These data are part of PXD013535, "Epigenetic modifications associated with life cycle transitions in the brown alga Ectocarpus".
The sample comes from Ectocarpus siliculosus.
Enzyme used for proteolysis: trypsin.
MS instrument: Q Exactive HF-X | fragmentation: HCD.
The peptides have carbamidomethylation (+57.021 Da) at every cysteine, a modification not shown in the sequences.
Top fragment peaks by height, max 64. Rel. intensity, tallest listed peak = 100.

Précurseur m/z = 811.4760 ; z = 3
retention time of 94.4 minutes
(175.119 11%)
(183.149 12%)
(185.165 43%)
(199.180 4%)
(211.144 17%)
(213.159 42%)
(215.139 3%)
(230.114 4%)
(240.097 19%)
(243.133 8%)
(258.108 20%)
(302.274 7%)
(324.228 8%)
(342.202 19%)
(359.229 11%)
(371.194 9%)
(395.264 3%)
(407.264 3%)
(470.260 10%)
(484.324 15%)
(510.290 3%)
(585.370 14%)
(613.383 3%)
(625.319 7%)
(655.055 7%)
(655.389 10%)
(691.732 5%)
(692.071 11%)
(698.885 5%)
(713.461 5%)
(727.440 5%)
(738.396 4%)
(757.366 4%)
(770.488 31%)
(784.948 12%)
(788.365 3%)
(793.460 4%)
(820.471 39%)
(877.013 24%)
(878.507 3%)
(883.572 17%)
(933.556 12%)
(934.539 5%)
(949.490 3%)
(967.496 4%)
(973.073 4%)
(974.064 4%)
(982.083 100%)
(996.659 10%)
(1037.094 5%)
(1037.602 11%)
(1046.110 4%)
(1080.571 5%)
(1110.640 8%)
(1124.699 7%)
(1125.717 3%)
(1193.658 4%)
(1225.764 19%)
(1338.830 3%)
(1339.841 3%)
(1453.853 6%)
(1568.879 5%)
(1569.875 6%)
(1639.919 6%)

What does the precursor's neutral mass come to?
2431.406 Da, found by subtracting 1.00728 from the m/z and multiplying the difference by 3.

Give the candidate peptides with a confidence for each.
VLEQPLIADDITQLIGKTPLVR 99%

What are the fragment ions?
y18^2 (982.083) | a2 (185.165) | b2 (213.159) | y15^2 (820.471) | y7 (770.488) | y16^2 (877.013) | EQ internal (258.108) | y11 (1225.764) | EQ-H2O internal (240.097) | b3 (342.202) | PL internal (211.144) | y8 (883.572) | y4 (484.324) | y5 (585.370) | y17^2 (933.556) | y14^2 (784.948) | PL-CO internal (183.149) | y1 (175.119) | y19-NH3^2 (1037.602) | y9 (996.659) | b4 (470.260) | LEQ internal (371.194) | LE internal (243.133) | PLI internal (324.228) | y20^2 (1110.640) | PLIADD internal (625.319) | y15 (1639.919) | y6 (713.461) | y13^2 (727.440) | y19-H2O^2 (1037.094) | TQ internal (230.114) | y18-H2O^2 (973.073) | y19^2 (1046.110) | PLIAD internal (510.290) | y12 M+1 (1339.841) | y11^2 (613.383) | y12 (1338.830) | PLIA internal (395.264) | IT internal (215.139)

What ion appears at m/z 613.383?
Ion: y11^2. m/z: 613.383. Corresponds to the last 11 residues (TQLIGKTPLVR), charge 2+.

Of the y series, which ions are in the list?
y1, y4, y5, y6, y7, y8, y9, y11, y12, y13, y14, y15, y16, y17, y18, y19 and y20.

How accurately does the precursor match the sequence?
With a calculated m/z of 811.4756, the error comes to +0.5 ppm.

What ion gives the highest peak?
At m/z 982.083: y18^2, corresponding to the last 18 residues (PLIADDITQLIGKTPLVR), charge 2+.